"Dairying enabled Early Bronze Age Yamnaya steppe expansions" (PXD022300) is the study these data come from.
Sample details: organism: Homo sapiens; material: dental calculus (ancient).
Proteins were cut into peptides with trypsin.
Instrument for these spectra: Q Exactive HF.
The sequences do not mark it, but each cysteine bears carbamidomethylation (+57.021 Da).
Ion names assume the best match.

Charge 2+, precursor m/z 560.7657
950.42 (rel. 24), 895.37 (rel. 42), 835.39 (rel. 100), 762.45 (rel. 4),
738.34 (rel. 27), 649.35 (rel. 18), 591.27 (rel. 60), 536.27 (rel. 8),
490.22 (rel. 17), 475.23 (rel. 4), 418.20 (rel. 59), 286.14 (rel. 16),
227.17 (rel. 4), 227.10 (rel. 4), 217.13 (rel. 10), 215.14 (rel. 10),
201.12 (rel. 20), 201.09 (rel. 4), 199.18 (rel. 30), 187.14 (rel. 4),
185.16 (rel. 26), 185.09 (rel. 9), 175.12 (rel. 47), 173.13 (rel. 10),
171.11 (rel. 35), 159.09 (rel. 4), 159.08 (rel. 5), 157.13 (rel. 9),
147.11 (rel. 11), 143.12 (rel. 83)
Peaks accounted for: y(1) +R 175.12, y(4) +GQ[Deamidated]E 490.22, y(5) +T 591.27, y(6) +F 738.34, y(7) +P 835.39, y(7)(2+) 418.20, y(8) +D 950.42, b(2) +GI 171.11, b(3) +D 286.14, a(2) 143.12, int TG 159.08
Match: GIDPFTGQ[Deamidated]ER
Reliability: good
Precursor error: -2.5 ppm
Matched intensity: 67%
Precursor neutral mass: 1119.517 Da
Order not fixed by the main ion series: G1-I2, G7-E9